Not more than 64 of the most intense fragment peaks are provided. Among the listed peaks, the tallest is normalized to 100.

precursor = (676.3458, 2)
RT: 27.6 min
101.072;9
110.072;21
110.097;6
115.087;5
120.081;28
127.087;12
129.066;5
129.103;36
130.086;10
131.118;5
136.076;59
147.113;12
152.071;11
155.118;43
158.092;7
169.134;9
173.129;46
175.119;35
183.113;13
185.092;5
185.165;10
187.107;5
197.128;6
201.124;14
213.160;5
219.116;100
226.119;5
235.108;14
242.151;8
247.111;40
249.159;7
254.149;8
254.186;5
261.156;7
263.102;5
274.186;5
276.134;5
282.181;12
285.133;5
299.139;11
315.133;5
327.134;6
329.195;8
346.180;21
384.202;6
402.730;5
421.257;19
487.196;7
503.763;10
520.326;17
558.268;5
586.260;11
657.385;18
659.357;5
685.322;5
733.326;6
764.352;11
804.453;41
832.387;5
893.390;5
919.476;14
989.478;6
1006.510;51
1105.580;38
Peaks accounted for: 175.119 is y1, 274.186 is y2, 421.257 is y3, 520.326 is y4, 657.385 is y5, 329.195 is y5²⁺, 804.453 is y6, 402.730 is y6²⁺, 919.476 is y7, 1006.510 is y8, 503.763 is y8²⁺, 1105.580 is y9, 247.111 is b2, 346.180 is b3, 158.092 is y1-NH3, 989.478 is y8-NH3, 183.113 is b2-CH4SO, 282.181 is b3-CH4SO, 219.116 is a2, 187.107 is VS internal, 235.108 is DF-CO internal, 263.102 is DF internal, 285.133 is FH internal, 384.202 is FHV internal, 487.196 is SDFH internal, 110.072 is imm. H, 120.081 is imm. F
Call: M(ox)VVSDFHVFVR
Certainty: 99%
Could also be: nothing close
Explained intensity: 56% | Protein match: Monoglyceride lipase (MGLL, Q99685) | Residues: 88-98 | Residues whose order the peaks leave open: M1-V2

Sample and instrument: Taxon: Homo sapiens. Tissue sections from breast adenocarcinoma biopsies were processed to a cytoplasmic protein fraction, digested with trypsin and analysed by label-free LC-MS/MS on a Q Exactive. Conditions of this sample: material: breast tissue section, tumor-distant; clinical group: breast adenocarcinoma; method: label-free LC-MS/MS, Q Exactive. Digested with trypsin. The method of fragmentation was HCD.